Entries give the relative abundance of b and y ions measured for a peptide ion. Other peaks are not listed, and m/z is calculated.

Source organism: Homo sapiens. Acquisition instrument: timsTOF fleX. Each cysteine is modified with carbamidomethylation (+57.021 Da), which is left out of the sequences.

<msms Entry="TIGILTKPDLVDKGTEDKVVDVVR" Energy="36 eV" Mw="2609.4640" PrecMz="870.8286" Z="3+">
<productMz>385.245 608.830 779.925 1012.567 1216.653 1057.079 727.471 929.541</productMz>
<I>100 87 73 57 56 46 43 38</I>
<label>"b4+" "y11++" "y14++" "b19++" "y11+" "y19++" "b7+" "y8+"</label>
</msms>

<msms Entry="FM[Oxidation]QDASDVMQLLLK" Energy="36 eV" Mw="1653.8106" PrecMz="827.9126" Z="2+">
<productMz>295.111 910.361 1117.629 844.532 1282.544 1360.714 486.365 260.197 609.234 538.197 614.424 373.281 959.559 811.293 1232.656 696.266 423.170 745.464 1041.402 1046.591 1169.460</productMz>
<I>100 92 82 60 60 58 57 56 54 53 49 48 42 37 33 32 29 22 13 9 9</I>
<label>"b2+" "b8+" "y10+" "y7+" "b11+" "y12+" "y4+" "y2+" "b5+" "b4+" "y5+" "y3+" "y8+" "b7+" "y11+" "b6+" "b3+" "y6+" "b9+" "y9+" "b10+"</label>
</msms>

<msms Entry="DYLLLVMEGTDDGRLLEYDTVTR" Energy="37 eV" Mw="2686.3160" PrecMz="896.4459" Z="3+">
<productMz>985.960 661.857 1092.036 776.884 392.182 883.416 827.408 1035.494 1205.120 505.266 920.440 1148.578 717.418 789.877 855.918 1034.523 977.501 754.373 476.283 618.350 848.459 279.098</productMz>
<I>100 94 84 81 75 73 72 69 69 56 53 53 48 47 47 44 42 35 30 21 21 8</I>
<label>"y17++" "y11++" "y19++" "y13++" "b3+" "y7+" "y14++" "y18++" "y21++" "b4+" "y16++" "y20++" "b6+" "b14++" "y15++" "b9+" "b8+" "y6+" "y4+" "b5+" "b7+" "b2+"</label>
</msms>

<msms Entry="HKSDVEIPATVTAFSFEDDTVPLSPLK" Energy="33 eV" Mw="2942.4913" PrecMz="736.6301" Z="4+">
<productMz>654.419 753.487 930.462 405.211 1096.013 353.193 357.250 680.853 589.314 724.369 444.282 1068.049 854.535 1045.489 748.891 1145.547 969.562 567.289 539.780 696.331 883.946 987.976 809.415 1360.699 1084.589 977.505 675.357 1213.631 266.161</productMz>
<I>100 76 75 70 62 54 51 51 49 46 44 41 37 36 35 35 35 34 33 31 31 30 28 28 24 19 18 14 8</I>
<label>"y6+" "y7+" "b17++" "b7++" "b20++" "b3+" "y3+" "y12++" "b11++" "y13++" "y4+" "y20++" "y8+" "b19++" "b14++" "b21++" "y9+" "b5+" "b10++" "b6+" "y16++" "b18++" "b7+" "y12+" "y10+" "b9+" "b13++" "y11+" "b2+"</label>
</msms>

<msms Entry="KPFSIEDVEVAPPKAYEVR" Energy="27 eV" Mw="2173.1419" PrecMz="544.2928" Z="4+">
<productMz>460.255 565.322 409.208 523.264 817.409 901.470 629.843 862.478 480.269 736.891 637.330 431.743 1030.568 573.340 679.377 403.230 702.382 916.477 1045.520 765.425 1144.589 515.788 351.695 959.531 566.293</productMz>
<I>100 85 67 67 67 59 57 57 52 51 49 43 43 42 41 40 40 36 36 33 23 19 16 11 7</I>
<label>"b4+" "y10++" "b7++" "b9++" "b7+" "y16++" "y11++" "y7+" "y8++" "y13++" "y5+" "y7++" "y9+" "b5+" "y12++" "y3+" "b6+" "b8+" "b9+" "y6+" "b10+" "y9++" "b6++" "y8+" "y4+"</label>
</msms>

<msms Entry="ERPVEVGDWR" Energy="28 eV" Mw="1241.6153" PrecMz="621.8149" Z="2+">
<productMz>767.405 882.432 957.479 361.198 761.358 533.247 611.315</productMz>
<I>100 90 71 63 35 32 25</I>
<label>"b7+" "b8+" "y8+" "y2+" "y6+" "y4+" "b5+"</label>
</msms>

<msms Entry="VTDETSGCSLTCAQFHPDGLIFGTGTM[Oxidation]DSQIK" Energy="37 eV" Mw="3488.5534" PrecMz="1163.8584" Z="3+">
<productMz>633.273 1472.667 1429.151 1054.510 1320.625 1145.509 848.417 1090.028 475.287 1220.567 445.193 546.241 1219.044 1050.441 1277.109 1053.488 1151.489 742.377</productMz>
<I>100 88 87 80 77 75 72 72 61 61 57 55 52 36 36 33 26 14</I>
<label>"b6+" "y27++" "y26++" "y19++" "y24++" "b21++" "y16++" "y20++" "y4+" "y22++" "b4+" "b5+" "b22++" "b10+" "y23++" "y10+" "b11+" "y14++"</label>
</msms>

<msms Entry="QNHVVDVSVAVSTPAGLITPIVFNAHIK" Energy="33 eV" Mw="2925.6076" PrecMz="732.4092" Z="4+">
<productMz>795.972 440.220 489.754 525.272 781.402 792.400 975.065 574.807 380.168 397.256 828.473 729.404 1038.609 1049.537 468.293 519.808 570.332 879.432 993.536 890.012 1139.657 582.336 1024.599 747.446 479.236 939.546 693.331 846.496 978.500 1252.741 1148.606 1590.937 941.557</productMz>
<I>100 96 87 87 86 80 80 78 76 71 71 67 67 67 65 63 62 53 50 49 47 46 45 44 43 41 40 39 34 23 21 9 8</I>
<label>"y15++" "b8++" "b9++" "b10++" "b16++" "b7+" "y19++" "b11++" "b3+" "y3+" "y7+" "y6+" "y9+" "b10+" "y4+" "y9++" "y10++" "b8+" "b20++" "y17++" "y10+" "y5+" "y20++" "y14++" "b4+" "y18++" "b6+" "y16++" "b9+" "y11+" "b11+" "y15+" "y8+"</label>
</msms>

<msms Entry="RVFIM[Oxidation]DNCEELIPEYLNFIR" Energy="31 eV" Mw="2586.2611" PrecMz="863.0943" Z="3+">
<productMz>768.863 526.282 712.321 1051.557 582.824 526.736 591.258 655.779 549.314 1406.768 905.446 1052.465 881.911 963.442 516.329 1207.082 825.462 817.389 1077.006 403.245 662.398 1150.540 892.435 1164.641 954.504 778.392 1535.810 1423.634 1310.550</productMz>
<I>100 75 63 62 60 53 41 38 33 32 31 30 29 28 27 26 24 24 24 23 23 22 18 15 12 11 11 11 5</I>
<label>"b12++" "y8++" "b11++" "y8+" "y9++" "b8++" "b9++" "b10++" "y4+" "y11+" "y14++" "b8+" "b14++" "b15++" "b4+" "b19++" "y6+" "b13++" "b17++" "b3+" "y5+" "b18++" "b7+" "y9+" "y7+" "b6+" "y12+" "b11+" "b10+"</label>
</msms>

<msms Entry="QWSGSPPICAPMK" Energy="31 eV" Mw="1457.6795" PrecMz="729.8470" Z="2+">
<productMz>546.231 913.463 402.177 446.243 853.420 1000.495 1057.517 1144.549 816.411 606.274 375.206</productMz>
<I>100 100 71 57 53 49 48 47 45 43 30</I>
<label>"b5+" "y8+" "b3+" "y4+" "b8+" "y9+" "y10+" "y11+" "y7+" "y5+" "y3+"</label>
</msms>

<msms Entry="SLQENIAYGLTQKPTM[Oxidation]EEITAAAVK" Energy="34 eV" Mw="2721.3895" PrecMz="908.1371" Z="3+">
<productMz>572.267 685.352 1019.530 902.480 1076.072 317.218 723.883 560.340 1197.615 1133.093 702.874 1261.644 919.452 984.011 756.389 817.427 873.969 458.225 1089.557 1446.759 1132.559 802.467 766.903 638.826 1276.645 329.182 1190.605 976.473 931.509</productMz>
<I>100 93 84 73 68 65 63 61 56 55 53 49 48 46 43 40 39 35 32 32 31 28 25 24 22 20 16 11 10</I>
<label>"b5+" "b6+" "y19++" "y17++" "y20++" "y3+" "b13++" "y6+" "y22++" "y21++" "y13++" "y23++" "b8+" "y18++" "b7+" "y15++" "y16++" "b4+" "b10+" "b13+" "b20++" "y8+" "y14++" "y12++" "y12+" "b3+" "b11+" "b9+" "y9+"</label>
</msms>